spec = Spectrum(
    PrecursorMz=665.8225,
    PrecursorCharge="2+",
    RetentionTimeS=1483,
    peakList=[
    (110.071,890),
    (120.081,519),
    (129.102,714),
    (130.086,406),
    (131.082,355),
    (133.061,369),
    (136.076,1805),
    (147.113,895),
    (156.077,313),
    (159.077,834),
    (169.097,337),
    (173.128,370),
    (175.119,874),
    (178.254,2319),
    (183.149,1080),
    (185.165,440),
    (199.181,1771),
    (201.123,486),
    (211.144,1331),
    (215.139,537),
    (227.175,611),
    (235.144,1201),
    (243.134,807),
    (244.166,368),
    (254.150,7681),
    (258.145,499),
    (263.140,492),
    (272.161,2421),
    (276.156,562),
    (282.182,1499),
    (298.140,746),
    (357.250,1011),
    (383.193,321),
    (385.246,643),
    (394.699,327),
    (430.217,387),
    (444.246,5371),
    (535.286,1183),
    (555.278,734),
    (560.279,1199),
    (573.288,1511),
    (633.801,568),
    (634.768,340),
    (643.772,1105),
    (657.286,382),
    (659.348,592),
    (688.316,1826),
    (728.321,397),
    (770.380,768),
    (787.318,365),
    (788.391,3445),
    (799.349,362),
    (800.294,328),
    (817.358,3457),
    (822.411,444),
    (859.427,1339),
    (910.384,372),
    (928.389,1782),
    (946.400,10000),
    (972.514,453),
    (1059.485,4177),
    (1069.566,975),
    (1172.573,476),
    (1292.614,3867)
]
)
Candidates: no confident match
Observed mass: 1329.630 Da

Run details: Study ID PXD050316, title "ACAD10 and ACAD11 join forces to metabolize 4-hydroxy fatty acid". Taxon: Homo sapiens. Conditions of this sample: material: cell lysate affinity pull-down; extract: anti-HA pull-down. enzyme=trypsin. MS instrument: Orbitrap Fusion Lumos | fragmentation: HCD.